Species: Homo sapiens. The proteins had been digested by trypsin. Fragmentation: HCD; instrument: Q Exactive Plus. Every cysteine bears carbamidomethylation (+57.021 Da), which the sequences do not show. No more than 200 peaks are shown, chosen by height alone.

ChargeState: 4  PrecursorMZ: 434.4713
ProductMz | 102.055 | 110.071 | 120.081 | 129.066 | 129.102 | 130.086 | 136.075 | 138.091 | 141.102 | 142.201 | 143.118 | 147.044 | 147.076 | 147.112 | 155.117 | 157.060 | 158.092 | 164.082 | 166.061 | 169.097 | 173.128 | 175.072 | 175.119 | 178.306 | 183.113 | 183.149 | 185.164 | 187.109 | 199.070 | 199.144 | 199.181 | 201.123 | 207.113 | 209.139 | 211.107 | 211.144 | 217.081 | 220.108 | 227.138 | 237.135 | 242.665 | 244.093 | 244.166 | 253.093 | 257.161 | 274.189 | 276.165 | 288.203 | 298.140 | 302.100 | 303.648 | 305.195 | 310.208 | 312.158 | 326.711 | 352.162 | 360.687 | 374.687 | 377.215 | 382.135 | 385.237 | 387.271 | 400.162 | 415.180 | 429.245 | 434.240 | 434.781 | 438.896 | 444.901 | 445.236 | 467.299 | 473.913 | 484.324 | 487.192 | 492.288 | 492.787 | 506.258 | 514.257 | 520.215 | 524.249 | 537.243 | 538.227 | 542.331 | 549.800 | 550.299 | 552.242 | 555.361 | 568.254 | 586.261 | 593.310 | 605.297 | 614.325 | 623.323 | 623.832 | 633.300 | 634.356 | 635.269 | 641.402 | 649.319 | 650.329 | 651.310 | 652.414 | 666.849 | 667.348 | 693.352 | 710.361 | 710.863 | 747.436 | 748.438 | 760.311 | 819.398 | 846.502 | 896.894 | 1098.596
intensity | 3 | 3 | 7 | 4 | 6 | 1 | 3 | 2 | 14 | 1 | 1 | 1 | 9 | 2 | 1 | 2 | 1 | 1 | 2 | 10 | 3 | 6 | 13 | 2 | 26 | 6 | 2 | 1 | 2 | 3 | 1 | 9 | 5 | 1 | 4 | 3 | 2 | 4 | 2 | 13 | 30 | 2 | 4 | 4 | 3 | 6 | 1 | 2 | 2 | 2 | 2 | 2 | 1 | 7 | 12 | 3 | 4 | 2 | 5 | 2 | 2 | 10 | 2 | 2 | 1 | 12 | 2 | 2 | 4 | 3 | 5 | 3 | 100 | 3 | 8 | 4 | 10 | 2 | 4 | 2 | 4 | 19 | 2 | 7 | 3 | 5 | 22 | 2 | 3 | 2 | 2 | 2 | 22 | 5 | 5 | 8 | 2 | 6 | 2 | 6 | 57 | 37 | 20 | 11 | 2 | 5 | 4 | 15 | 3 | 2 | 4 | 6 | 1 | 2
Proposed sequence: EVSSSFDHVIKETTR
Estimated confidence: very strong
Mods: none
Monoisotopic mass: 1733.8584 Da
Precursor error: -1.3 ppm
Intensity explained: 26%
Bond coverage: 12 of 14
Protein: Mitochondrial carrier homolog 2 (MTCH2, Q9Y6C9)
Protein positions: 112-126
Protein's organism: Homo sapiens
Observed mass: 1733.856 Da
Order taken from the database: E1-S3
Marked peaks:
ion	m/z
y10^2+	623.323
y11^2+	666.849
y6	747.436
y1	175.119
y11^2+ isotope	667.348
y4	506.258
a2	201.123
y8^2+	492.288
y5	634.356
y9^2+	549.800
Imm-F	120.081
y7	846.502
y3	377.215
y12^2+	710.361
y12^2+ isotope	710.863
y8^2+ isotope	492.787
y11^3+	444.901
b2-H2O	211.107
int. DHV	352.162
y6 isotope	748.438
y9^2+ isotope	550.299
y11^3+ isotope	445.236
y12^3+	473.913
Imm-H	110.071
int. SFDH	487.192
a1	102.055
y10-H2O^2+	614.325
int. FDH	400.162
b3-H2O	298.140
y9	1098.596
y2	276.165
y1-NH3	158.092